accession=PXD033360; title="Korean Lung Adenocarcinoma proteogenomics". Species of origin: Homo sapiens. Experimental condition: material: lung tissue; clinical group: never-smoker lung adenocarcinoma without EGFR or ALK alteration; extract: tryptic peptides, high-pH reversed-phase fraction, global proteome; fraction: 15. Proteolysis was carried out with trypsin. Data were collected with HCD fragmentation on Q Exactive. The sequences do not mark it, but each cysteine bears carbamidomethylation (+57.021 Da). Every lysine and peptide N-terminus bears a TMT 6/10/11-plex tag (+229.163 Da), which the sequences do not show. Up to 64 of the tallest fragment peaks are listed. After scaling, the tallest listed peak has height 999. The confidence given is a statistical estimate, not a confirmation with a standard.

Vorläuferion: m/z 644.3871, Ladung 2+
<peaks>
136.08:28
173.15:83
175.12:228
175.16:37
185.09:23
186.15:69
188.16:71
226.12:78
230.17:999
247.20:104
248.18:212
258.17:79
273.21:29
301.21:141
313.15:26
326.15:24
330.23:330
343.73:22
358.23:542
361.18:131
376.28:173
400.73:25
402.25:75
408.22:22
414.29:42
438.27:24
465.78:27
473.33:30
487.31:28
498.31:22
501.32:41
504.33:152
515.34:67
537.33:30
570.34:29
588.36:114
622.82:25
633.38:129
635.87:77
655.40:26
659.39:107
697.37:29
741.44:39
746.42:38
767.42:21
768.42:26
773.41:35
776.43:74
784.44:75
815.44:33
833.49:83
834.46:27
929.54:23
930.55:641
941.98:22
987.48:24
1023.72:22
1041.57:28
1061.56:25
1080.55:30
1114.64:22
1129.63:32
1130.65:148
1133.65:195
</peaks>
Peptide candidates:
  QPSLEQK - 0.90
Calculated mass: 1286.7600 Da; Mass error: -0.3 ppm; Matched intensity: 53%; Bond coverage: 5 of 6; Organism: Homo sapiens; Precursor neutral mass: 1286.760 Da; Order not shown by the fragments: S3-L4
Annotation:
230.17: intact tag
330.23: a1
358.23: b1
376.28: y1
465.78: y6++
487.31: y2-NH3
504.33: y2
633.38: y3
635.87: p-NH3++
655.40: b4
767.42: b5-NH3
784.44: b5
833.49: y5
930.55: y6
Likely interfering peptide: AISSASSPQSPGDALRR, 3+, precursor 643.68. Ions: y1 175.12, b2 414.29, b3 501.32, y4 515.34, b4 588.36, b5 659.39